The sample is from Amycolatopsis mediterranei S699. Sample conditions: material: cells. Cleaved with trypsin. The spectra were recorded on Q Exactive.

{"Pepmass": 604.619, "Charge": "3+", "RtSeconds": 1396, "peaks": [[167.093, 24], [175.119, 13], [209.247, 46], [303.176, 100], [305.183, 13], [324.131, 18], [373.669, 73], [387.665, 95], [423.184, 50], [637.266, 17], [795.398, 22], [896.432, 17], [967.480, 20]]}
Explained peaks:
y(3) +TGK: 305.18
y(8): 795.40
y(10) +AT: 967.48
b(2) +H(cam)E: 324.13
b(6): 637.27
b(7) 2+ +H: 387.67
b(8) 2+ +A: 423.18
a(1): 167.09
Peptide call: H(cam)EQGAGHAATGYAQATGK
Conf.: unlikely, 15%
Lower-ranked matches: (cam)-HEQGAGHAATGYAQATGK (unlikely, 15%); HE(cam)QGAGHAATGYAQATGK (unlikely, 10%)
Too few site-determining ions to place the modification firmly.